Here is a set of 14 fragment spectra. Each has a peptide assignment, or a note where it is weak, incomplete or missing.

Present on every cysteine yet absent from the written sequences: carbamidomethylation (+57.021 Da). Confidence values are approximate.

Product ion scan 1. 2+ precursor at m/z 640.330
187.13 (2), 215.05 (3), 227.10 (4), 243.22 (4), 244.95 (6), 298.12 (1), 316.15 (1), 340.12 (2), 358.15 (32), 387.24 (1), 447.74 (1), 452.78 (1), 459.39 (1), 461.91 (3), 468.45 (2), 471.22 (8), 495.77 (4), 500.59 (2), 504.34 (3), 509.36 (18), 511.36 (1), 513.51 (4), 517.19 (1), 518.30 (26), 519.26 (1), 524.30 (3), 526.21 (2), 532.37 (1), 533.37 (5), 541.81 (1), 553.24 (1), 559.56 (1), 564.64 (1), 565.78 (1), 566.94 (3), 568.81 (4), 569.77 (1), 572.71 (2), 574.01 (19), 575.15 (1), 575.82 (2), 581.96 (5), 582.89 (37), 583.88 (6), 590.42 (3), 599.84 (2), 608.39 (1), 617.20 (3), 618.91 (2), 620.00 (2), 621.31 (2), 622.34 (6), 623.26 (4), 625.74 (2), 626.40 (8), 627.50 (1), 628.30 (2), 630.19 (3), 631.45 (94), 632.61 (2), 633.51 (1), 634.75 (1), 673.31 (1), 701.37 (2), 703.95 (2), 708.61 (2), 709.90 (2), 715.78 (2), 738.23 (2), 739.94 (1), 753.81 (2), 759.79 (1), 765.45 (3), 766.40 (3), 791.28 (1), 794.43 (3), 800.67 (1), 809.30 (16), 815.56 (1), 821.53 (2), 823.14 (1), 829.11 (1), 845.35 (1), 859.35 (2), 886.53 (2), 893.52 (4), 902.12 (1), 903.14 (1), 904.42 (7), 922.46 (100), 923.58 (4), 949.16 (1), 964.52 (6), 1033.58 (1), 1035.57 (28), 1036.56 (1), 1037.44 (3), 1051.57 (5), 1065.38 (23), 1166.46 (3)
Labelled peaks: no ion series assigned
Best hit: unassigned

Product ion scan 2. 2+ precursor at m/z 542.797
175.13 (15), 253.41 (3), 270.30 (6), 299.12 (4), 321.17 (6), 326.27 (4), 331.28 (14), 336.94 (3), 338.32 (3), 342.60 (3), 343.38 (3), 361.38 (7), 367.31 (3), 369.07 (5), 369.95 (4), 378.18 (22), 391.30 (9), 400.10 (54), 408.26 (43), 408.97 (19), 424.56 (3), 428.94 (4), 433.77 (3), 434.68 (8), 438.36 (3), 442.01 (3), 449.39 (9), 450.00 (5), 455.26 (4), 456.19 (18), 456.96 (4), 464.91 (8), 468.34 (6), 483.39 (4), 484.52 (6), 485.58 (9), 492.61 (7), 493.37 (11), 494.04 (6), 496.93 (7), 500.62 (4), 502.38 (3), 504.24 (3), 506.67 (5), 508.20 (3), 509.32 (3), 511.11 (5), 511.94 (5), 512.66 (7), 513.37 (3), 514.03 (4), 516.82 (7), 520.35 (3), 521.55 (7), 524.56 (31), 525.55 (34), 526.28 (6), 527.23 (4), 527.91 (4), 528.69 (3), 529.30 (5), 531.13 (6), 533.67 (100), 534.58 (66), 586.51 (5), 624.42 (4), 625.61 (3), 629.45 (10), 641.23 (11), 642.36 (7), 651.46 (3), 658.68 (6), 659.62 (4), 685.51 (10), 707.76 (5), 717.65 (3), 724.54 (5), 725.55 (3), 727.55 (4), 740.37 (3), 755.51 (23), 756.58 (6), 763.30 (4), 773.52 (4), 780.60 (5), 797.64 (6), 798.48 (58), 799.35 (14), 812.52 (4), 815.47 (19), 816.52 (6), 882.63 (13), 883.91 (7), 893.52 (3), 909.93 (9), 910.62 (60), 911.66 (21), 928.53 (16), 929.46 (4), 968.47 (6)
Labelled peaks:
ion	m/z
y1	175.13
y7 2+	378.18
y3	400.10
y4	513.37
p-H2O 2+	533.67
y5-NH3	624.42
y5	641.23
b8	685.51
y7	755.51
y7 isotope	756.58
b10-NH3	893.52
b10	910.62
b10 isotope	911.66
Best hit: GSGKGGKP[Oxidation]PQR (confidence 0.50); GSGKGGKPP[Oxidation]QR (confidence 0.05)
The doubt is over which residue is modified.

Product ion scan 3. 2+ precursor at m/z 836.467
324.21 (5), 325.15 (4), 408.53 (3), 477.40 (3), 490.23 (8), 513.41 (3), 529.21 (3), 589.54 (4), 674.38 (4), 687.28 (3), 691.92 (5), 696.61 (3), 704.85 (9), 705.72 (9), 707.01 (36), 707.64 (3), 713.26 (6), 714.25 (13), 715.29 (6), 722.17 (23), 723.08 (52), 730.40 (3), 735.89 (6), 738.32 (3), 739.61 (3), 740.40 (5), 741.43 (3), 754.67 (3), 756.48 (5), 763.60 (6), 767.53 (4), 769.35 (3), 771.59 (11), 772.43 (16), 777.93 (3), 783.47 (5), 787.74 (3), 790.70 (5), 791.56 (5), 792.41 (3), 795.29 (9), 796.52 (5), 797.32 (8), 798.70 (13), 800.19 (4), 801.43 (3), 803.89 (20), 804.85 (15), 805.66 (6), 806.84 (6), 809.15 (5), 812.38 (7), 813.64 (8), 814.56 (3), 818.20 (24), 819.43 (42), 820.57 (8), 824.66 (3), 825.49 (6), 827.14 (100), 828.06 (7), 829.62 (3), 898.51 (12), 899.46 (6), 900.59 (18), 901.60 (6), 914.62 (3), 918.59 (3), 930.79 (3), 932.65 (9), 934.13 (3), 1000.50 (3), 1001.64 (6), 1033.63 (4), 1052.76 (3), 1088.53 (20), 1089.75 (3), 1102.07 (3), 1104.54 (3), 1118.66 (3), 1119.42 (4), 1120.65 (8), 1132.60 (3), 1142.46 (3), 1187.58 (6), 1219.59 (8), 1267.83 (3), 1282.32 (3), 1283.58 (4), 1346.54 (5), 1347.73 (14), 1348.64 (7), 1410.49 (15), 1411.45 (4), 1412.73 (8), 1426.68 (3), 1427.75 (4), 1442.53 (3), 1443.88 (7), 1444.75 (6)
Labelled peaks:
ion	m/z
y4	490.23
b7	772.43
p-H2O 2+	827.14
y8	900.59
y8 isotope	901.60
y9	1001.64
y10	1088.53
y11	1187.58
Best hit: K[Oxidation]VP[Oxidation]QVSTPTLVEVSR (confidence 0.98)

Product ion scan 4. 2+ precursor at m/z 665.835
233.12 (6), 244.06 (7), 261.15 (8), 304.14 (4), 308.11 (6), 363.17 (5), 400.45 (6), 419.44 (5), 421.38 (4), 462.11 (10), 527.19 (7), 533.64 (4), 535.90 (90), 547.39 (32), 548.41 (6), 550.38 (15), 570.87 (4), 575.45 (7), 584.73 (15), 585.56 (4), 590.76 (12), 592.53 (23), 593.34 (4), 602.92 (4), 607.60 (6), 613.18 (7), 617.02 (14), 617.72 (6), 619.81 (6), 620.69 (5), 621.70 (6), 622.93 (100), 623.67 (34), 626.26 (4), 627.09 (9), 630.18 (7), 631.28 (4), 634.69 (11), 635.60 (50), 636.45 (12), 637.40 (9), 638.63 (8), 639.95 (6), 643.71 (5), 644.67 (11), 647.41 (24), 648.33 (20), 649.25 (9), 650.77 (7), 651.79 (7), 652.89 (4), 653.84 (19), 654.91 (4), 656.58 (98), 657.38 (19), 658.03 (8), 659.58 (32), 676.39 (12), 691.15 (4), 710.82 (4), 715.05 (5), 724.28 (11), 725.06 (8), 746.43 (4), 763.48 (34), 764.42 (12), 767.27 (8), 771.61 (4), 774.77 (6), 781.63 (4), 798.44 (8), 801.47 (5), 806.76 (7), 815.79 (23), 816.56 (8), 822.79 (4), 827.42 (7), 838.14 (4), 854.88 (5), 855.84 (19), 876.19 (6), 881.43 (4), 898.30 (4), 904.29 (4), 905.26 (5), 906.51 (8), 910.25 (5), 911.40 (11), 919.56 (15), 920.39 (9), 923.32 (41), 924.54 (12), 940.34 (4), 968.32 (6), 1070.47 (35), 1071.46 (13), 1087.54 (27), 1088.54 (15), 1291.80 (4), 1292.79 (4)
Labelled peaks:
ion	m/z
a2	233.12
b2	261.15
y3	400.45
y8 2+	535.90
y4	547.39
y4 isotope	548.41
b4-H2O	550.38
y9 2+	592.53
p-H2O 2+	656.58
y5	676.39
y6-NH3	746.43
y6	763.48
y6 isotope	764.42
y7-NH3	906.51
y7	923.32
y8	1070.47
y8 isotope	1071.46
b8	1087.54
b8 isotope	1088.54
Best hit: FLFCSEFRPK (confidence 0.99)

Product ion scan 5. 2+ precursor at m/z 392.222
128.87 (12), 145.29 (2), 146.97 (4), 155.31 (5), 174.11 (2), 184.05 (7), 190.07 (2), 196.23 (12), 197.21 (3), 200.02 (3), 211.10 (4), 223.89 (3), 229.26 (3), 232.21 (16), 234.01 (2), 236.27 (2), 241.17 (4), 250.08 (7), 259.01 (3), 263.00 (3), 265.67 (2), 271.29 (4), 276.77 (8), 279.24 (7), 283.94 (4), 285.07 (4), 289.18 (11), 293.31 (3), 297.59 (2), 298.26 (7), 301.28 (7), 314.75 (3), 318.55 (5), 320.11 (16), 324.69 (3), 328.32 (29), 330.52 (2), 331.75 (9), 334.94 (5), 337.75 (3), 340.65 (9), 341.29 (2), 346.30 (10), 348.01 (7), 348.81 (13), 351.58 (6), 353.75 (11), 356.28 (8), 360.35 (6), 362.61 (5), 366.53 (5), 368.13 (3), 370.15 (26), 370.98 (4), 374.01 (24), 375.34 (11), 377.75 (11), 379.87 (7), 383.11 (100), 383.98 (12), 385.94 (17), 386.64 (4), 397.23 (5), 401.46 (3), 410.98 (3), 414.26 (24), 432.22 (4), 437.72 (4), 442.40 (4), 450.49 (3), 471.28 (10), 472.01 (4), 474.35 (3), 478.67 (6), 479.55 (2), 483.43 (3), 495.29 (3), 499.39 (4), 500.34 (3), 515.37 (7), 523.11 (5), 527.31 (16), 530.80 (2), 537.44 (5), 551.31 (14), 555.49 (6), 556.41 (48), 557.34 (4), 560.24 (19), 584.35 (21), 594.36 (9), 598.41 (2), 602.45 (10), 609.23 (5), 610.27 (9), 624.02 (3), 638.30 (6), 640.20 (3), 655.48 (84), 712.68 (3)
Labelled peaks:
ion	m/z
a3	229.26
y3	301.28
y7 2+	328.32
b4	370.15
b4 isotope	370.98
p-H2O 2+	383.11
y4-NH3	397.23
y4	414.26
y5	527.31
y6	584.35
y7-NH3	638.30
y7	655.48
Best hit: KAGP[Oxidation]P[Oxidation]PGK (confidence 0.90); KAGP[Oxidation]PP[Oxidation]GK (confidence 0.05)
The doubt is over which residue is modified.

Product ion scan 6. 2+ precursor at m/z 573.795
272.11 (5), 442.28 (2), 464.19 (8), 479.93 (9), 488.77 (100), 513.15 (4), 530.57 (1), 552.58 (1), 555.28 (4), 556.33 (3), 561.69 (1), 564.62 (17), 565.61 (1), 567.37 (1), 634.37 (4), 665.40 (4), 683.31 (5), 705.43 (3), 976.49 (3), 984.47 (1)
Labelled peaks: no ion series assigned
Best hit: no reliable match

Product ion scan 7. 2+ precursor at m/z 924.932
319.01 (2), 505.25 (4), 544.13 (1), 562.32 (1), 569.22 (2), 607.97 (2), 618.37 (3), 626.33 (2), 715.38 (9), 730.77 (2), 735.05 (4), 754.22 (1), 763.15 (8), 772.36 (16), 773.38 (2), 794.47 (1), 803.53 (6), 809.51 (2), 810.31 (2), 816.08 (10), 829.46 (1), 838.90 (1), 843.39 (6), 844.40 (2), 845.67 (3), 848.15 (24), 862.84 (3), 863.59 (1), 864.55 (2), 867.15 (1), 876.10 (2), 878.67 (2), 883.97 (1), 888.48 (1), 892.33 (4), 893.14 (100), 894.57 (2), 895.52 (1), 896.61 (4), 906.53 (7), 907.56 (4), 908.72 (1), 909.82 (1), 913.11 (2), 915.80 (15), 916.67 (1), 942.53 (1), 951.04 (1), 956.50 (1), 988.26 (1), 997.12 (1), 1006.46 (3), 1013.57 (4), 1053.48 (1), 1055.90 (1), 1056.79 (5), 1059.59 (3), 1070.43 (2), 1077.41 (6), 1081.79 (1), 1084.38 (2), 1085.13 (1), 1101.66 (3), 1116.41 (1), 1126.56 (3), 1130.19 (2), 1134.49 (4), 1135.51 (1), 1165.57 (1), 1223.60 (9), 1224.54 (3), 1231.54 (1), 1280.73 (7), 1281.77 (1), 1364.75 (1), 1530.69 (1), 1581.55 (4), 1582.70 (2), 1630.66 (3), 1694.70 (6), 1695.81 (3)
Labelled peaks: no ion series assigned
Best hit: no peptide assigned

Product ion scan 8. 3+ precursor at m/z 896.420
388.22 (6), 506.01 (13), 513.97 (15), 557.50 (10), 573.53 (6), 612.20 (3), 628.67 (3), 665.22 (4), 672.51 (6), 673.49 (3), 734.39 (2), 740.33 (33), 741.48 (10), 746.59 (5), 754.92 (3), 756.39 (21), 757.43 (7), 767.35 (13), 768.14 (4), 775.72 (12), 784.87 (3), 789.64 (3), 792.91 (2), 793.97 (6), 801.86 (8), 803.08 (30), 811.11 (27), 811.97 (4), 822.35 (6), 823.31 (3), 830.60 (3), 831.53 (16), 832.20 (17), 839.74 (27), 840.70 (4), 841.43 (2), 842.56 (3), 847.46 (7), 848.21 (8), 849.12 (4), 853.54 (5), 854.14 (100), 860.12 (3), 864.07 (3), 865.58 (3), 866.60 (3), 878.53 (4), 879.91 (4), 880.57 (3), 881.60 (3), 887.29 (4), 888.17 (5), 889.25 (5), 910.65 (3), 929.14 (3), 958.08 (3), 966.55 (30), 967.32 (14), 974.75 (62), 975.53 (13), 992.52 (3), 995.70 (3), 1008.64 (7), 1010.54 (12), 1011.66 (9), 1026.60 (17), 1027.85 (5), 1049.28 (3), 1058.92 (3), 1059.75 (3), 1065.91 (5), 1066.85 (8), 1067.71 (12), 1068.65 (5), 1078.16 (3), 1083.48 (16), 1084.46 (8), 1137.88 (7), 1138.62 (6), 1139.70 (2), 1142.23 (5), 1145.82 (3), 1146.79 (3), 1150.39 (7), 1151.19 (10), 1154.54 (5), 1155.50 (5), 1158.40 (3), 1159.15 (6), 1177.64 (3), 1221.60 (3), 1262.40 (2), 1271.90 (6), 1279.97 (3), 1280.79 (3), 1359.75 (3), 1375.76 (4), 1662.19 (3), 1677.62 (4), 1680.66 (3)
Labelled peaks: no ion series assigned
Best hit: unknown

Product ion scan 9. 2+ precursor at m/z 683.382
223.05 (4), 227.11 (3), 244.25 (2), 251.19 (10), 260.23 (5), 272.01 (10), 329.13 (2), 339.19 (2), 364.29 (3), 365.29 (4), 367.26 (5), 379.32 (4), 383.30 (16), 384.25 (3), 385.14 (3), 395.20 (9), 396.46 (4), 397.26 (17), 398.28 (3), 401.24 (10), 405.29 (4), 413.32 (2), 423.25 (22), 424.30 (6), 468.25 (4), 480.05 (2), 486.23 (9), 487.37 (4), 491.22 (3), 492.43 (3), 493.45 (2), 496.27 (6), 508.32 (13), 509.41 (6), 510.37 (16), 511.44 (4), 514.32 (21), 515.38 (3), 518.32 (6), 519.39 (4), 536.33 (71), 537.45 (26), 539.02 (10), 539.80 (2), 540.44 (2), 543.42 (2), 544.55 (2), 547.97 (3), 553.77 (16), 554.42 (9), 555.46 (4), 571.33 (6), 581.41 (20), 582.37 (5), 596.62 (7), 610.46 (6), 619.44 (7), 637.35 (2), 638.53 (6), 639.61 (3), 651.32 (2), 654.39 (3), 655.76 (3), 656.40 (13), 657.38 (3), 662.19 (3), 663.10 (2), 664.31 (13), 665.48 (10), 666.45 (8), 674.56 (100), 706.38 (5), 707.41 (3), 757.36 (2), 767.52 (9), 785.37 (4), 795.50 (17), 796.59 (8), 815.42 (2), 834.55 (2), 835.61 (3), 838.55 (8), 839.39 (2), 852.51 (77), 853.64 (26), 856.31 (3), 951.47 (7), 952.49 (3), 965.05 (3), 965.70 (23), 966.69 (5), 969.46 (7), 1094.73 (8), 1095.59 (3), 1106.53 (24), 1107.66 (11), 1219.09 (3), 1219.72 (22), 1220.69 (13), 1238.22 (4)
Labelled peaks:
ion	m/z
y2	260.23
b2	272.01
y3-H2O	379.32
b3-H2O	383.30
y3	397.26
b3	401.24
a4	486.23
y4-H2O	492.43
b4-H2O	496.27
y4	510.37
y4 isotope	511.44
b4	514.32
b4 isotope	515.38
y10-H2O 2+	539.02
b10 2+	553.77
b5	571.33
y5	581.41
y5 isotope	582.37
a6	656.40
p-H2O 2+	674.56
b7	785.37
y7	795.50
y7 isotope	796.59
y8-H2O	834.55
y8-NH3	835.61
y8	852.51
y8 isotope	853.64
b9-H2O	951.47
y9	965.70
y9 isotope	966.69
b9	969.46
y10	1094.73
y10 isotope	1095.59
b10	1106.53
b10 isotope	1107.66
b11	1219.72
b11 isotope	1220.69
Best hit: [Ammonia-loss]-CKELGITALHIK (confidence 0.99)

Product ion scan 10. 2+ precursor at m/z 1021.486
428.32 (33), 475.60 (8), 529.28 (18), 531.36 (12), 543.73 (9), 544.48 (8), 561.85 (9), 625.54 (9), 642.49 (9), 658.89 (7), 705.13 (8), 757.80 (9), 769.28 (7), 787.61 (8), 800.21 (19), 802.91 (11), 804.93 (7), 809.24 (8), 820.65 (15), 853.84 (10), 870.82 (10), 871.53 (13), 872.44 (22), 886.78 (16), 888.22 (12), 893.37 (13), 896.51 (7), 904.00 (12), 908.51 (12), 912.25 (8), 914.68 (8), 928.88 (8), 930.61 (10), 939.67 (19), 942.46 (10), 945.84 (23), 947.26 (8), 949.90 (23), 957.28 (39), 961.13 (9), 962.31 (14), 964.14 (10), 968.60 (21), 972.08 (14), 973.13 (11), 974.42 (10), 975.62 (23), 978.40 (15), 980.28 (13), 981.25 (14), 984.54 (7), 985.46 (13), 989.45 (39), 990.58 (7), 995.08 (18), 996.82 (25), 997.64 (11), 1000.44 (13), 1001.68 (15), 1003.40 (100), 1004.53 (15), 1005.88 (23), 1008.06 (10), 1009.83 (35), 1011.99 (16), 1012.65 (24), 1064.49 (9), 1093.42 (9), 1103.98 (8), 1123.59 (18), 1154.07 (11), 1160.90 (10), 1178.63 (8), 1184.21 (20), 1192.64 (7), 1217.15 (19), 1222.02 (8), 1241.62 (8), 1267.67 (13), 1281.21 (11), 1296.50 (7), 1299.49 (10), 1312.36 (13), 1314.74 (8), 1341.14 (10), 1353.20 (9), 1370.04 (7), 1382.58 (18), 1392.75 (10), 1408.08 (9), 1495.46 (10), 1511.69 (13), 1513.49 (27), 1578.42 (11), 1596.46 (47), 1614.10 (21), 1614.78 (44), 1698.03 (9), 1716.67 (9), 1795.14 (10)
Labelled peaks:
ion	m/z
y4	428.32
y5	529.28
b5	531.36
y6	642.49
y9	957.28
p-H2O 2+	1012.65
y12 or b12-H2O	1382.58
y13	1511.69
b13	1513.49
b14	1614.78
Best hit: TLSTQEM[Oxidation]DYSLDITPPSK (confidence 0.99)

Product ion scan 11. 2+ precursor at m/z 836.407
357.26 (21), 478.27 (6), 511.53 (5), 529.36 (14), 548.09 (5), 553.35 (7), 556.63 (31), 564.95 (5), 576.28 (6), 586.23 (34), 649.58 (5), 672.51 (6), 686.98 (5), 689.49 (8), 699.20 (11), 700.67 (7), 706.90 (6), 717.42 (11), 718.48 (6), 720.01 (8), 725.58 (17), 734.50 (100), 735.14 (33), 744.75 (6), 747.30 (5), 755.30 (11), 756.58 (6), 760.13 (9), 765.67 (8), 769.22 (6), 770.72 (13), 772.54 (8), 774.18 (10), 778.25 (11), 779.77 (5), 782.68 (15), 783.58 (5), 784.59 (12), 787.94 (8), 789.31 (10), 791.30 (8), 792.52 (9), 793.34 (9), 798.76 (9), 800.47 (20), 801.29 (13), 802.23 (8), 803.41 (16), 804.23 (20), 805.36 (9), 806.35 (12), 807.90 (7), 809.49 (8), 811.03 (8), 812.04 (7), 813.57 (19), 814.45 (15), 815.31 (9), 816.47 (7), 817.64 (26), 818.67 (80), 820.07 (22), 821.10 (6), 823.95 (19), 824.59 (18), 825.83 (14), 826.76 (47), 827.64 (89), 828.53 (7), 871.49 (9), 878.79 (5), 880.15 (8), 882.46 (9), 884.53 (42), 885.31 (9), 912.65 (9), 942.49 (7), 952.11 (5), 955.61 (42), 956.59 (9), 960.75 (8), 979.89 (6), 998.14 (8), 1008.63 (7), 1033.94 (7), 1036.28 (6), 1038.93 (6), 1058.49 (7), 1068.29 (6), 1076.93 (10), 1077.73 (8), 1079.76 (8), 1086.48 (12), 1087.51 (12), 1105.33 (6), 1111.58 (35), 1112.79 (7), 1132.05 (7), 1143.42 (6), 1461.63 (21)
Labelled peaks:
ion	m/z
b4-H2O	357.26
y5	529.36
y12 2+	556.63
y6	586.23
y14 2+	649.58
a8	689.49
b8-H2O	699.20
b8	717.42
b8 isotope	718.48
y16 2+	734.50
y8-H2O	809.49
y9	884.53
y10	955.61
y10 isotope	956.59
b12	1086.48
y12	1111.58
b13	1143.42
Best hit: GFP[Oxidation]GADGVAGP[Oxidation]KGPAGER (confidence 0.99)

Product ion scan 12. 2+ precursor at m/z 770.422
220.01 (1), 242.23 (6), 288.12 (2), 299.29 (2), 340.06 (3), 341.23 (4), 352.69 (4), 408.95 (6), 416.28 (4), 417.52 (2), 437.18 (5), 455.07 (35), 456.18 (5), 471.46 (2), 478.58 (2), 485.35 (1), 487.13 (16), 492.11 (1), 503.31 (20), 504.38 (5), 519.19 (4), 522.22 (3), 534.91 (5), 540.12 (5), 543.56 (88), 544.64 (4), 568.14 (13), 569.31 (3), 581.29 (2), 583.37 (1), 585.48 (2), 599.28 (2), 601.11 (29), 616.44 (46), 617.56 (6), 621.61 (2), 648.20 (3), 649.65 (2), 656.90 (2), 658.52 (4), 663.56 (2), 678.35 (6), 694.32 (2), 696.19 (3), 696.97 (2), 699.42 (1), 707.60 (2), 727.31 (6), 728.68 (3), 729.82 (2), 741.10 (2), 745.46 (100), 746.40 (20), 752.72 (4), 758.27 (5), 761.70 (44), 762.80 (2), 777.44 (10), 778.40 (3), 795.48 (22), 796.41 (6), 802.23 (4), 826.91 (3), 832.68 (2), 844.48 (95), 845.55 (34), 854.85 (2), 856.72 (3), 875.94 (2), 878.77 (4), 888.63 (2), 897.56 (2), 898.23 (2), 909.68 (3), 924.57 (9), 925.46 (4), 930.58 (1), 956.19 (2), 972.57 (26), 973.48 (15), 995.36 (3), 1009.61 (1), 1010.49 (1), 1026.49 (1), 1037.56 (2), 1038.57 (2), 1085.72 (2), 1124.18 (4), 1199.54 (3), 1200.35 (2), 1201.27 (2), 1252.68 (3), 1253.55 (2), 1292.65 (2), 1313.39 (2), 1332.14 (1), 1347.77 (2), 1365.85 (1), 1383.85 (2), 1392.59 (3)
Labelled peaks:
ion	m/z
y3	416.28
b4-H2O	437.18
b4	455.07
b4 isotope	456.18
y8 2+	487.13
y4	503.31
y4 isotope	504.38
y9 2+	543.56
b5	568.14
b5 isotope	569.31
y5-NH3	599.28
y10 2+	601.11
y5	616.44
y5 isotope	617.56
y11 2+	658.52
b6-H2O	678.35
y6	745.46
y6 isotope	746.40
p-H2O 2+	761.70
b7-H2O	777.44
b7	795.48
b7 isotope	796.41
y7	844.48
y7 isotope	845.55
b8	924.57
b8 isotope	925.46
y8	972.57
y8 isotope	973.48
b11	1252.68
b11 isotope	1253.55
b12-H2O	1347.77
Best hit: [Ammonia-loss]-QLDDLKVELSQLR (confidence 0.99)

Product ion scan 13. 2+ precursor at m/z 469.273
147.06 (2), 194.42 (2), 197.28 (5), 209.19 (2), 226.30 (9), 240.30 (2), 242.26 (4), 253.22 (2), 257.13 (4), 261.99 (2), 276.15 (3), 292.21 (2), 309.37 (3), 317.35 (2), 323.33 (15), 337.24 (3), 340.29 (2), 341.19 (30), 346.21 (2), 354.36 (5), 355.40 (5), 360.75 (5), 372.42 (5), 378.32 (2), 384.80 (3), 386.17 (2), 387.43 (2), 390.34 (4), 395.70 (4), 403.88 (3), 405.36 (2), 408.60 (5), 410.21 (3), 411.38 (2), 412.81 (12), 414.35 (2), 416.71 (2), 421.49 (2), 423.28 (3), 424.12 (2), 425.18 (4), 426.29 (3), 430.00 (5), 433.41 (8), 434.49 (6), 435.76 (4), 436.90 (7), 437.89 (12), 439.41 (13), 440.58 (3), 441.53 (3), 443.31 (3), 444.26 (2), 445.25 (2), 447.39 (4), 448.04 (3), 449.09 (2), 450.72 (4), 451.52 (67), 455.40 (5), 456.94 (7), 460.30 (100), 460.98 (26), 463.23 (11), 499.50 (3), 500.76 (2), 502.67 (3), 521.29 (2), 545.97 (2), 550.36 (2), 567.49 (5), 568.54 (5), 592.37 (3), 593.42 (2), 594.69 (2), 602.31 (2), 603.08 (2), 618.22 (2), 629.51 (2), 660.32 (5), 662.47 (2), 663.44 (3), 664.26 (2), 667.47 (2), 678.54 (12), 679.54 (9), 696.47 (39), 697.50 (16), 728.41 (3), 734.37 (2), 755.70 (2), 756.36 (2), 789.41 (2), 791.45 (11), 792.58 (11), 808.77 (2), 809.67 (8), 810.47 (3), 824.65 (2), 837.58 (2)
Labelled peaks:
ion	m/z
y1	147.06
b2	242.26
y2	276.15
b3-NH3	354.36
y6 2+	412.81
y3	439.41
y3 isotope	440.58
p-H2O 2+	460.30
b4	499.50
y4	567.49
y5-H2O	678.54
y5	696.47
y5 isotope	697.50
b6	791.45
Best hit: LKEKYEK (confidence 0.80)

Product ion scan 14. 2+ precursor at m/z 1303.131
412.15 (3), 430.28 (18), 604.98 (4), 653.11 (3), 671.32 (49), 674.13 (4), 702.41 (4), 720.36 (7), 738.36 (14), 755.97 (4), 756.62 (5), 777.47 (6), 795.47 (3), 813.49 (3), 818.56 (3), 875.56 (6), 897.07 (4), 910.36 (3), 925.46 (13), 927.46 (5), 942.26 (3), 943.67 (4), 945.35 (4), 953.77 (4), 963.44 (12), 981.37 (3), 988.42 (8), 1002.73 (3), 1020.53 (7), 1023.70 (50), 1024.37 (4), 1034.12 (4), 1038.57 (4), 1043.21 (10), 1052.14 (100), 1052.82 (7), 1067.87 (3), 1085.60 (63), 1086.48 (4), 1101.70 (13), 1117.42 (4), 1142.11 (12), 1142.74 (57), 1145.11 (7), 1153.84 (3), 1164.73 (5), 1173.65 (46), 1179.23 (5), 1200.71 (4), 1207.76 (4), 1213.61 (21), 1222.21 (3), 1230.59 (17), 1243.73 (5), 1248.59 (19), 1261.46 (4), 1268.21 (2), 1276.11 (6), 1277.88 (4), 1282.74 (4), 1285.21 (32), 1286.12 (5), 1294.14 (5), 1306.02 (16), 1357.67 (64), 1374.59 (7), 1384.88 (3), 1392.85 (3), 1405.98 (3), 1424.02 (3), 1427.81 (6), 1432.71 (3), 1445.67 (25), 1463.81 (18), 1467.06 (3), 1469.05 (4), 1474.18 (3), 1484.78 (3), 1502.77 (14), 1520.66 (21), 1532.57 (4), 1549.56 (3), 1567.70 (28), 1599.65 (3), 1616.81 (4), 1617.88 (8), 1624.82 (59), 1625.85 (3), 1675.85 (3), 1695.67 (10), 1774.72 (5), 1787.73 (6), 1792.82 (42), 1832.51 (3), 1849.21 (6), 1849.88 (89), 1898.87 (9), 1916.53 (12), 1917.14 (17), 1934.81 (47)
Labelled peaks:
ion	m/z
y4-H2O	412.15
y4	430.28
y7	671.32
b9-H2O	738.36
b10-H2O	795.47
b10	813.49
y8	818.56
y9	875.56
y20 2+	897.07
b11	910.36
y21 2+	925.46
b12-H2O	963.44
b12	981.37
y10	988.42
b13-H2O	1020.53
y23 2+	1023.70
b13	1038.57
y24-H2O 2+	1043.21
y24 2+	1052.14
y11	1085.60
y11 isotope	1086.48
y25 2+	1101.70
b14-H2O	1117.42
y12	1142.74
y26 2+	1145.11
y27 2+	1173.65
y13	1213.61
b15-H2O	1230.59
b15	1248.59
y14-H2O	1282.74
y15	1357.67
b17-H2O	1374.59
b17	1392.85
b18-H2O	1445.67
b18	1463.81
b19-H2O	1502.77
b19	1520.66
y17	1567.70
b20-H2O	1599.65
b20	1617.88
y18	1624.82
y18 isotope	1625.85
y19	1695.67
b22	1787.73
y20	1792.82
y21	1849.88
b23	1934.81
Best hit: GSDGSVGPVGPAGPIGSAGPP[Oxidation]GFP[Oxidation]GAPGP[Oxidation]K[Oxidation] (confidence 0.45); GSDGSVGPVGPAGPIGSAGPP[Oxidation]GFP[Oxidation]GAP[Oxidation]GPK[Oxidation] (confidence 0.45)
The doubt is over which residue is modified.

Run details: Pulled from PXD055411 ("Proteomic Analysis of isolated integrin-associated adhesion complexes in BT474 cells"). Sampled organism(s): Homo sapiens. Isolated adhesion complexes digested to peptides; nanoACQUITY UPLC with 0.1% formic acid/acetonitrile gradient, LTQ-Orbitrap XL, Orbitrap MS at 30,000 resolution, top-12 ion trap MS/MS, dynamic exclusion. Fragment tolerance: 0.5 m/z.